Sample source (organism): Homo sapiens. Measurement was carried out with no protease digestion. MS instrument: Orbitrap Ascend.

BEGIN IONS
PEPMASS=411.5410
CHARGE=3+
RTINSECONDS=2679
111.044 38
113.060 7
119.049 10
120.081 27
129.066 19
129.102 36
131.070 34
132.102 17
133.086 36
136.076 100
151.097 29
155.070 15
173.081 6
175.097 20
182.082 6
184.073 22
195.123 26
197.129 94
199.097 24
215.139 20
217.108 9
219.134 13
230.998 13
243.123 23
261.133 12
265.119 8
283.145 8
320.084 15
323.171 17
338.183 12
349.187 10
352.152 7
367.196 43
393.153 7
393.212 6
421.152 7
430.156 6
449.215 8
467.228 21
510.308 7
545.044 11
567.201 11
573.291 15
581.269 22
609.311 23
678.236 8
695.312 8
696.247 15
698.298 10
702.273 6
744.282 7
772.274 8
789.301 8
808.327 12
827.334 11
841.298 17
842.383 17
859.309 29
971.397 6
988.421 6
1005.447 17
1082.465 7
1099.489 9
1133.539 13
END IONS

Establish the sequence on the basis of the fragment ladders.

Neutral precursor mass: 1231.601 Da, from m/z 411.5410 at charge 3+.

y ladder from the C-terminus, baseline water + proton = 19.018:
y1 182.082: +163.064 = Y
y2 338.183: +156.101 = R
y3 467.228: +129.045 = E
y4 581.269: +114.041 = N
y5 695.312: +114.043 = N
y6 842.383: +147.071 = F
y7 1005.447: +163.064 = Y
y8 1133.539: +128.092 = K
Beyond the last y ion, up to the whole peptide (MH+): 99.07 = V

Peptide match VKYFNNERY; calc. mass 1231.599 Da.

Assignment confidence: 99%
Marked peaks:
imm(Y)	136.076
imm(F)	120.081
y4+	581.269
y3+	467.228
y7+	1005.447
y6+	842.383
y8+	1133.539
y2+	338.183
y5+	695.312
y3-H2O+	449.215
y7-NH3+	988.421
y1+	182.082